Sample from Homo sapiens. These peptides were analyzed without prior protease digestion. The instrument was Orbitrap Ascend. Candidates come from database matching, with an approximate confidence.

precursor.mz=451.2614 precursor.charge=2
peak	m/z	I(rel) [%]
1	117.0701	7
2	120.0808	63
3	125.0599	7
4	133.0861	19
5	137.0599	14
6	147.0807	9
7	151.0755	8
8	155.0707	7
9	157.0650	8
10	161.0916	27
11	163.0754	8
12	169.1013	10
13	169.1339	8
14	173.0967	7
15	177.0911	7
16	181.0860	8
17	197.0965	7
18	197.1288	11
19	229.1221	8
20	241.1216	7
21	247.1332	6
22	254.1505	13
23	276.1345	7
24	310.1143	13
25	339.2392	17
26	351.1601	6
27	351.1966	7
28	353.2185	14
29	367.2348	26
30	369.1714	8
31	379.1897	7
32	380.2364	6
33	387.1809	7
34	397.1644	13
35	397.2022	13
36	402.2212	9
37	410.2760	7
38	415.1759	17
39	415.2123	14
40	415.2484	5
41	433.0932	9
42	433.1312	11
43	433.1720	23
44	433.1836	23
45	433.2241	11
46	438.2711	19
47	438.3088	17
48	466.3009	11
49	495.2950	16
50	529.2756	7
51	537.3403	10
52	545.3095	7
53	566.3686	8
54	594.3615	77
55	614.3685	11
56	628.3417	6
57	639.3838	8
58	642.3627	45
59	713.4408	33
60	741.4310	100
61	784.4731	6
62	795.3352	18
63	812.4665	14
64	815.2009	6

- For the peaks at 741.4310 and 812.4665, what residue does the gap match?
  The gap amounts to 71.0355; the matching residue is alanine (A) at residue mass 71.0371.

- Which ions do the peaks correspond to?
  161.0916 -> y2 | 197.1288 -> b2 | 353.2185 -> b4 | 466.3009 -> b5 | 537.3403 -> b6 | 594.3615 -> b7 | 741.4310 -> b8 | 812.4665 -> b9 | 169.1339 -> a2 | 438.3088 -> a5 | 566.3686 -> a7 | 784.4731 -> a9 | 254.1505 -> int. PVG | 276.1345 -> int. AGF | 367.2348 -> int. PVGI | 438.2711 -> int. PVGIA | 495.2950 -> int. PVGIAG | 120.0808 -> imm(F)

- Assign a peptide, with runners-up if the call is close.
    VPVGIAGFAA: firm, 99%

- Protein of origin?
  HIG1 domain family member 1A, mitochondrial (HIGD1A, Q9Y241), residues 30 to 39.

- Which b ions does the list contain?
  b2, b4, b5, b6, b7, b8 and b9.